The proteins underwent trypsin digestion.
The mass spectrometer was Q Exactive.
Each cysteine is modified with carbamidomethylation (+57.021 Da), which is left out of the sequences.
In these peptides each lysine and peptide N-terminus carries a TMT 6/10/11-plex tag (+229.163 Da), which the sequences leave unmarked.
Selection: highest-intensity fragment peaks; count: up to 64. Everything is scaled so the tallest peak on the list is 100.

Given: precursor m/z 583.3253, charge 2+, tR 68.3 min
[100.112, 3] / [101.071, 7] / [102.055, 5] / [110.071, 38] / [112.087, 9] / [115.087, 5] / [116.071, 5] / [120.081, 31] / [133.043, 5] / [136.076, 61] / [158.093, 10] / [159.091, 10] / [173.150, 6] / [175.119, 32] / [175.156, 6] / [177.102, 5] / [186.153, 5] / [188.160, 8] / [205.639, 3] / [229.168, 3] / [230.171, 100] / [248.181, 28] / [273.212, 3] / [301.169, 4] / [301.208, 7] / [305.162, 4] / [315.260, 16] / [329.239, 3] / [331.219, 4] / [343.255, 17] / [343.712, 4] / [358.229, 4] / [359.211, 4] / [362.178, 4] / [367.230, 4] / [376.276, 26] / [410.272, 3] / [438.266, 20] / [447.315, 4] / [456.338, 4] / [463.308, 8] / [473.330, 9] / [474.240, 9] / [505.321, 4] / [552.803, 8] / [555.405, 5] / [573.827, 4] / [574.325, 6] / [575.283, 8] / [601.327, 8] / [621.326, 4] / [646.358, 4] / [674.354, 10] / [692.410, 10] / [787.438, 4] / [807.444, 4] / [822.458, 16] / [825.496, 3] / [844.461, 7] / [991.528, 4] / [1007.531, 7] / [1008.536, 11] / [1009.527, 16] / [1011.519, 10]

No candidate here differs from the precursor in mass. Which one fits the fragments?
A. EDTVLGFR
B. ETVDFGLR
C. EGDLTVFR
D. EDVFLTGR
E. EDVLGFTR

Answer: A (EDTVLGFR).

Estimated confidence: 99%
Peak identities: 102.055 is immonium E; 112.087 is immonium R-NH3; 120.081 is immonium F; 158.093 is y1-NH3; 175.119 is y1; 230.171 is whole tag; 305.162 is y2-NH3; 331.219 is a1; 359.211 is b1; 362.178 is y3-NH3; 474.240 is b2; 574.325 is precursor-H2O^2+; 575.283 is b3; 646.358 is a4; 674.354 is b4; 692.410 is y6; 787.438 is b5; 807.444 is y7; 844.461 is b6; 991.528 is b7